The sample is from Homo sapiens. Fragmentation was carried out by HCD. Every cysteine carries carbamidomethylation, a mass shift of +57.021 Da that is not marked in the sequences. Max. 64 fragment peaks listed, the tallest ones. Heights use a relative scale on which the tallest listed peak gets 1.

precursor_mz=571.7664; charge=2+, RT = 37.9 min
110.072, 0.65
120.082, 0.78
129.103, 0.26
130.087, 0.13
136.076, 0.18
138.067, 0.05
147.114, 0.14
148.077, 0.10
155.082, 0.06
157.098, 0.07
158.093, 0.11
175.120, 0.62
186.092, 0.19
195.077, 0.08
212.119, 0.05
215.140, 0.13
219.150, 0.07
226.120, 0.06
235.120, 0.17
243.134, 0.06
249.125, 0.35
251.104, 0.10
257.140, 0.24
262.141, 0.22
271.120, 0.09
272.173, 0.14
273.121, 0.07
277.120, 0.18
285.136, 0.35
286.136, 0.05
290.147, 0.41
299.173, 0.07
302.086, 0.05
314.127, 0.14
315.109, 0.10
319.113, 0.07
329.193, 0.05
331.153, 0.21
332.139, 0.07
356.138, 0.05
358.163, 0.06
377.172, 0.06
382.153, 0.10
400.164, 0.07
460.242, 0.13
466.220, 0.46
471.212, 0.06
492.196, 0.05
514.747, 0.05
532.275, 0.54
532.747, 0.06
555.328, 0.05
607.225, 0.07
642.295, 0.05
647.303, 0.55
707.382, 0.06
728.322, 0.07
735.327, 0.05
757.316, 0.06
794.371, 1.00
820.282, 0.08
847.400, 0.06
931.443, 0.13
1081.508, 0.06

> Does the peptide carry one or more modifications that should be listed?
No, nothing to report.

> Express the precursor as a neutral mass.
A neutral mass of 1141.518 Da follows from (m/z − 1.00728) × 2.

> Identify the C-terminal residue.
R, that is, arginine.

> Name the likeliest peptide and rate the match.
NPHFDLEDR [0.99]

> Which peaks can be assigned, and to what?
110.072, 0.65 Imm-H
120.082, 0.78 Imm-F
129.103, 0.26 ?
130.087, 0.13 ?
136.076, 0.18 ?
138.067, 0.05 ?
147.114, 0.14 ?
148.077, 0.10 ?
155.082, 0.06 ?
157.098, 0.07 ?
158.093, 0.11 y1-NH3
175.120, 0.62 y1
186.092, 0.19 ?
195.077, 0.08 b2-NH3
212.119, 0.05 ?
215.140, 0.13 int LE-CO
219.150, 0.07 ?
226.120, 0.06 ?
235.120, 0.17 int PH
243.134, 0.06 int LE
249.125, 0.35 ?
251.104, 0.10 ?
257.140, 0.24 int HF-CO
262.141, 0.22 ?
271.120, 0.09 ?
272.173, 0.14 ?
273.121, 0.07 y2-NH3
277.120, 0.18 ?
285.136, 0.35 int HF
286.136, 0.05 ?
290.147, 0.41 y2
299.173, 0.07 ?
302.086, 0.05 ?
314.127, 0.14 ?
315.109, 0.10 ?
319.113, 0.07 ?
329.193, 0.05 ?
331.153, 0.21 b3-H2O
332.139, 0.07 b3-NH3
356.138, 0.05 ?
358.163, 0.06 int DLE
377.172, 0.06 ?
382.153, 0.10 ?
400.164, 0.07 int HFD
460.242, 0.13 ?
466.220, 0.46 y7^2
471.212, 0.06 ?
492.196, 0.05 ?
514.747, 0.05 y8^2
532.275, 0.54 y4
532.747, 0.06 ?
555.328, 0.05 ?
607.225, 0.07 ?
642.295, 0.05 ?
647.303, 0.55 y5
707.382, 0.06 ?
728.322, 0.07 ?
735.327, 0.05 ?
757.316, 0.06 ?
794.371, 1.00 y6
820.282, 0.08 ?
847.400, 0.06 ?
931.443, 0.13 ?
1081.508, 0.06 ?

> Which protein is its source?
Neuropilin-1 (NRP1, O14786), residues 72 to 80.

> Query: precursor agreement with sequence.
Since the calculated m/z is 571.7649, the error works out to +2.6 ppm.

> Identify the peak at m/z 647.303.
The ion y5 accounts for m/z 647.303: the last 5 residues (DLEDR), charge 1+.